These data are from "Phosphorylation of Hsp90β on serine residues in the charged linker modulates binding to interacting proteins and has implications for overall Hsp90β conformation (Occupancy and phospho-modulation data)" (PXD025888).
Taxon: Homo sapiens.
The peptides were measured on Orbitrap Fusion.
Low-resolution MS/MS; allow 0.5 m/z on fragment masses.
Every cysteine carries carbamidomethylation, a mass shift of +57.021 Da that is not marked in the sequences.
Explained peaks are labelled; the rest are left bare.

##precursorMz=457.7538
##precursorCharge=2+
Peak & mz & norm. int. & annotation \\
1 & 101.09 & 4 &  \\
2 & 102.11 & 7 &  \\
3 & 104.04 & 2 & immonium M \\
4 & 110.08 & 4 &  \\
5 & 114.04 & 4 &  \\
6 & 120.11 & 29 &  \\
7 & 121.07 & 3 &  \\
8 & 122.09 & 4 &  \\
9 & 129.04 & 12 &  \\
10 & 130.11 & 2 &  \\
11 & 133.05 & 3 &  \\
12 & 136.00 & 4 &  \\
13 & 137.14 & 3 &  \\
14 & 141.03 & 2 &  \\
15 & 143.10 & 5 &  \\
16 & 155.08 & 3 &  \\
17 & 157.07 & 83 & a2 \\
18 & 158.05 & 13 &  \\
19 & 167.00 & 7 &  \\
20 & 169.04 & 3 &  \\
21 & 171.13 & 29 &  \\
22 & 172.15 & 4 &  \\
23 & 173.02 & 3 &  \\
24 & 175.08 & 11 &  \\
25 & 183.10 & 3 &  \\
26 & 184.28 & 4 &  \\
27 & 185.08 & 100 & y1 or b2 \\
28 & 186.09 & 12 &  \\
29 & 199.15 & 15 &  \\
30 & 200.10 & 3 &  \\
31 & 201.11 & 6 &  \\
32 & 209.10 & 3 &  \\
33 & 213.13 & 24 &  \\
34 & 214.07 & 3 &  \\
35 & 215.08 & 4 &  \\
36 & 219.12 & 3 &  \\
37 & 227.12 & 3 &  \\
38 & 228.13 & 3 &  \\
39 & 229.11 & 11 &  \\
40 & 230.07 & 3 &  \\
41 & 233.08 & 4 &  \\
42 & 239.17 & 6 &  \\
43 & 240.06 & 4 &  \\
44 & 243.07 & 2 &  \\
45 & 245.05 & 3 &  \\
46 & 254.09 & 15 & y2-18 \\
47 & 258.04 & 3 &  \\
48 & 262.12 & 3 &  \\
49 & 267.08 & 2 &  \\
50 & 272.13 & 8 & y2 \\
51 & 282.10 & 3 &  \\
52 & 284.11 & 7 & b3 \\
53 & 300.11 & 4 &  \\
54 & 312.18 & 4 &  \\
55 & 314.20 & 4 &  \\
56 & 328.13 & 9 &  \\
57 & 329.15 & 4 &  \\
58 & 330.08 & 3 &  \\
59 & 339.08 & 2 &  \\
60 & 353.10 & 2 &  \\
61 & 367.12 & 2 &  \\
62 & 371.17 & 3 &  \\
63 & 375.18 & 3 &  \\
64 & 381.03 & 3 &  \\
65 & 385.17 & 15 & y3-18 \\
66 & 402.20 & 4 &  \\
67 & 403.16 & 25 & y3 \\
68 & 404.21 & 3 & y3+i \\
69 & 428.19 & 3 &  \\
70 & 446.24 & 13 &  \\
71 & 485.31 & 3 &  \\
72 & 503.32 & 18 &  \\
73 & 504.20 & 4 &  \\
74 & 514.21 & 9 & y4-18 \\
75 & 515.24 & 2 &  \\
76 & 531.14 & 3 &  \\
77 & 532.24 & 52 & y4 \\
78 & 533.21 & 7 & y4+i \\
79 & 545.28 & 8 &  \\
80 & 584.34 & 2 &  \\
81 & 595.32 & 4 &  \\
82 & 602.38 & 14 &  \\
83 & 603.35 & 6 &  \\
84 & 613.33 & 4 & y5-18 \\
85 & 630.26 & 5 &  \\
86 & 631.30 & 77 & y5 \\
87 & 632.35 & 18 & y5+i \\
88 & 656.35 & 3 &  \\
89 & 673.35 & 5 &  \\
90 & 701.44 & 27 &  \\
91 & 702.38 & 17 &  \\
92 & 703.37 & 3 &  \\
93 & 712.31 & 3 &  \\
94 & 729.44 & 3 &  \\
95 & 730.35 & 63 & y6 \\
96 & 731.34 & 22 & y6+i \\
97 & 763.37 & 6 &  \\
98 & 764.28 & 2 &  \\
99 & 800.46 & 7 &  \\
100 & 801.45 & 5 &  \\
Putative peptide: ALVVEMSR(+10.01)
How sure: almost certain, 99%
Modified residues: a heavy SILAC label on R8; Molecular formula: C32[13C]6H69N7[15N]4O12S; Calculated mass: 913.4931 Da; Mass error: -0.0 ppm; Backbone bonds with an ion: 5 of 7